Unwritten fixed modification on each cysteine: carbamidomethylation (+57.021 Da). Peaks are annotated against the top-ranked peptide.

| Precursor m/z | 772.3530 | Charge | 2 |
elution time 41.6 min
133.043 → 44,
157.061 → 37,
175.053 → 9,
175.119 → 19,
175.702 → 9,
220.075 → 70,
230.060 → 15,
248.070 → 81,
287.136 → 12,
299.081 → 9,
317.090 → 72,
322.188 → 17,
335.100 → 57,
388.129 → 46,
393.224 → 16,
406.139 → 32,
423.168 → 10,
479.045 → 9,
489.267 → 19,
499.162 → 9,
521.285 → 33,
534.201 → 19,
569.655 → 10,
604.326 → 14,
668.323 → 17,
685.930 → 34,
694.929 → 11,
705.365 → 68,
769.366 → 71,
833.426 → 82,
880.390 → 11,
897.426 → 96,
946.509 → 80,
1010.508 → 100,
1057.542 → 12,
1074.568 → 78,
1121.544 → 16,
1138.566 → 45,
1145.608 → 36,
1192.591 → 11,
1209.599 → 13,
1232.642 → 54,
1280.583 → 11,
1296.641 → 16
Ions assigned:
- y1 +R, 175.119
- y2 +F, 322.188
- y3 +A, 393.224
- y4 +Q, 521.285
- y5 +M(ox), 668.323
- y6 +T, 769.366
- y7 +Q, 897.426
- y8 +L, 1010.508
- y9 +Q, 1138.566
- y10 +A, 1209.599
- y11 +S, 1296.641
- b2 +CS, 248.070
- b3 +S, 335.100
- b4 +A, 406.139
- b5 +Q, 534.201
- y6-CH4SO, 705.365
- y7-CH4SO, 833.426
- y7-NH3, 880.390
- y8-CH4SO, 946.509
- y9-CH4SO, 1074.568
- y9-NH3, 1121.544
- y10-CH4SO, 1145.608
- y10-NH3, 1192.591
- y11-CH4SO, 1232.642
- b2-H2O, 230.060
- b3-H2O, 317.090
- b4-H2O, 388.129
- a1, 133.043
- a2, 220.075
- int. SAQ, 287.136
Best match: CSSAQLQTM(ox)QAFR (0.99)
Modified residues: oxidation on M9; Theoretical neutral mass: 1542.6919 Da; Explained intensity: 87%; Bond coverage: 11 of 12; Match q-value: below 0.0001; From protein: Pectin acetylesterase (A0A3Q7HJU0); Position in protein: 421-433; Organism: Solanum lycopersicum; Measured neutral mass: 1542.691 Da; Residues whose order the peaks leave open: C1-S2

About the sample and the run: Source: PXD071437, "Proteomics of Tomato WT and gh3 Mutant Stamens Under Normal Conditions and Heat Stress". The sample originates from Solanum lycopersicum. Sample details: strain: Micro-Tom; material: stamens from 10 mm floral buds. The sample was digested using trypsin. What were the spectra measured on? Q Exactive.